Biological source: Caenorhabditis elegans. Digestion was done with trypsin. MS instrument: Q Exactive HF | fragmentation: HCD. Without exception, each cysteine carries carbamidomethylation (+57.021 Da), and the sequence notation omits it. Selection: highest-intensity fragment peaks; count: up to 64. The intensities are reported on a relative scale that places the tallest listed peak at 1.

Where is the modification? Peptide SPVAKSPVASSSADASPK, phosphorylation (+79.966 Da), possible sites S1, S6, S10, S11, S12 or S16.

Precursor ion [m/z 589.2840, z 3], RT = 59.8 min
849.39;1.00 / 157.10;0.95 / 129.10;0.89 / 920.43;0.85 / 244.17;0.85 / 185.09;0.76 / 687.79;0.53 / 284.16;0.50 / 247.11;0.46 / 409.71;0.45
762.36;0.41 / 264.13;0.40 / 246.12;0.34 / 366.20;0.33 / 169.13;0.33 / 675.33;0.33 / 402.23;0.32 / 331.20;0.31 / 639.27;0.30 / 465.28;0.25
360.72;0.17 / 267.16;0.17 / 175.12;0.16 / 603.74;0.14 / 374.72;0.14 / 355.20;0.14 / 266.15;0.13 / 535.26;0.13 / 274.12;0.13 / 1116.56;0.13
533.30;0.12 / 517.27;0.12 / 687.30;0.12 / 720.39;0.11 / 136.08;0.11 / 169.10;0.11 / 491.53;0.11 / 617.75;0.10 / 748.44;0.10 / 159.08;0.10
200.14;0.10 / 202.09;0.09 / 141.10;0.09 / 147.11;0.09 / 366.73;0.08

The site is S6: SPVAKS[Phospho]PVASSSADASPK. A modification at S6 accounts for y9 at 849.39, y10 at 920.43 and y12 at 1116.56, whereas one at S10 does not. Localization to S6 is in line with b2 at 185.09, b3 at 284.16 and b4 at 355.20; localization to S1 is not. There is a fit between y8 at 762.36, y9 at 849.39 and y10 at 920.43 and S6, and none between y8 at 762.36, y9 at 849.39 and y10 at 920.43 and S11.

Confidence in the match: 0.98
Peak identities:
y1: 147.11
y2: 244.17
y3: 331.20
y4: 402.23
y5: 517.27
y7: 675.33
y8: 762.36
y9: 849.39
y10: 920.43
y12: 1116.56
b2: 185.09
b3: 284.16
b4: 355.20
y1-H2O: 129.10
b3-H2O: 266.15
b5-H2O: 465.28
b8-H3PO4: 748.44
b8-H3PO4++: 374.72
a2: 157.10
internal-AS: 159.08
internal-AK: 200.14